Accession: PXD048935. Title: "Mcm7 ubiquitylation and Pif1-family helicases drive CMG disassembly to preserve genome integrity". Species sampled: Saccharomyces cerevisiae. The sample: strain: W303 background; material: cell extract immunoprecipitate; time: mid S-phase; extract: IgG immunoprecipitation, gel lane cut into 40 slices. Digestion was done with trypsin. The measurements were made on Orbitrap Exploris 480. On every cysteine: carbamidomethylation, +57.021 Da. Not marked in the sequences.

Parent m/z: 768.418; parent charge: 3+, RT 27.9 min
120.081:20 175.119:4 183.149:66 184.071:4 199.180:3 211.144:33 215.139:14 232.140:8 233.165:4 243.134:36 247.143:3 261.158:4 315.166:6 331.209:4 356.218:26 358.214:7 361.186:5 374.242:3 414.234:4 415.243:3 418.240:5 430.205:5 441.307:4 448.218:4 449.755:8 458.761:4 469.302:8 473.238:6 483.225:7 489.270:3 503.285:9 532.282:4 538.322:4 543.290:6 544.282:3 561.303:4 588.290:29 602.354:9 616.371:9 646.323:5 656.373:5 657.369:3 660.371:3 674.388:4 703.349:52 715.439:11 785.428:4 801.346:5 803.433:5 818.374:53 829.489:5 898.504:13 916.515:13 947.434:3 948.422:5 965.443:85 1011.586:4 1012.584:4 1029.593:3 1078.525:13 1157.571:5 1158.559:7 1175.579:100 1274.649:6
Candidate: IELIFVNSLVPIFDGNNSVGR, 99%
Formula: C105H167N27O31
Calculated mass: 2302.2321 Da
Cleavages seen: 19 of 20
Protein: Protein DIA2 (DIA2, Q08496)
Position in protein: 370-390
Observed mass: 2302.232 Da
Peak labels:
- y1+, 175.119
- y2+, 232.140
- y3+, 331.209
- y4+, 418.240
- y5+, 532.282
- y6+, 646.323
- y7+, 703.349
- y8+, 818.374
- y9+, 965.443
- y9++, 483.225
- y10+, 1078.525
- y11+, 1175.579
- y11++, 588.290
- y12+, 1274.649
- b2+, 243.134
- b3+, 356.218
- b4+, 469.302
- b5+, 616.371
- b6+, 715.439
- b7+, 829.489
- b8+, 916.515
- b9+, 1029.593
- y8-NH3+, 801.346
- y9-H2O+, 947.434
- y9-NH3+, 948.422
- y11-H2O+, 1157.571
- y11-NH3+, 1158.559
- b8-H2O+, 898.504
- b9-H2O+, 1011.586
- a2+, 215.139
- a4+, 441.307
- internal PI-CO, 183.149
- internal PI, 211.144
- internal IF-CO, 233.165
- internal FV, 247.143
- internal IF, 261.158
- internal NSL, 315.166
- internal PIF, 358.214
- internal FVN, 361.186
- internal LIF, 374.242
- internal VNSL, 414.234
- internal FVNS, 448.218
- internal PIFD, 473.238
- internal ELIF, 503.285
- Imm-F, 120.081
- b9-H2O+ M+1, 1012.584